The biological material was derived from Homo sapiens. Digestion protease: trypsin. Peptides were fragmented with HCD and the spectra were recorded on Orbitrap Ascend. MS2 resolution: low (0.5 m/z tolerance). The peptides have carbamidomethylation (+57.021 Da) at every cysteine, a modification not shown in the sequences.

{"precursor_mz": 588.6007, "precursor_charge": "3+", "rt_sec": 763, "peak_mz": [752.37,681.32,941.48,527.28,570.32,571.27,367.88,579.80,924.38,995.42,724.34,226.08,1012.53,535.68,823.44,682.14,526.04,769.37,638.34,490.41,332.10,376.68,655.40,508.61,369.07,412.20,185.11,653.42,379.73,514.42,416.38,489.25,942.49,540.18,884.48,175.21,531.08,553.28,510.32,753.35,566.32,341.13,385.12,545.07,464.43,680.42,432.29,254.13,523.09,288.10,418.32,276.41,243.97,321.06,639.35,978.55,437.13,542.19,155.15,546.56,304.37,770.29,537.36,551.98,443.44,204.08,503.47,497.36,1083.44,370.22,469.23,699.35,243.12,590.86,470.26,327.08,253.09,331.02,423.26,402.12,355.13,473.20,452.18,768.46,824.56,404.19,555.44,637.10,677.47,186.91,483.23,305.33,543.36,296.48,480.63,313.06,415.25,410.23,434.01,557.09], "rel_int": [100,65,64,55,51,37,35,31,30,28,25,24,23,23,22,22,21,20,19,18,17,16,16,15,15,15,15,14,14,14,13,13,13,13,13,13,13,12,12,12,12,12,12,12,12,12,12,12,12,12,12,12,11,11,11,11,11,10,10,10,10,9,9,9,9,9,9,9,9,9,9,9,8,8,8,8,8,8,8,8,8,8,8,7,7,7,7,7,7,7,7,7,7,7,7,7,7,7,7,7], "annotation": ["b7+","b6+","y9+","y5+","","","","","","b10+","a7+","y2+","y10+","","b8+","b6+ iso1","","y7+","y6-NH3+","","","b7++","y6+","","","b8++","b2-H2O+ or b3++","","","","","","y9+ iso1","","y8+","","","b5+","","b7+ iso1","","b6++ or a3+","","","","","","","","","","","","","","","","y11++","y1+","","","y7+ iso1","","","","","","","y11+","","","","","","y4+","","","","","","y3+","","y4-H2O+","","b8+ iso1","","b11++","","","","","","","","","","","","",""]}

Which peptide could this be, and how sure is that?
DSR[Label:13C(6)15N(4)]PSQAAGDNQGDEAK[Label:13C(6)15N(2)], 99%

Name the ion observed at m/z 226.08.
m/z 226.08 corresponds to y2+, i.e. the last 2 residues (AK), charge 1+.

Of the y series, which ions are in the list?
y1, y2, y3, y4, y5, y6, y7, y8, y9, y10 and y11.

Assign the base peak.
At m/z 752.37: b7+, corresponding to the first 7 residues (DSRPSQA), charge 1+.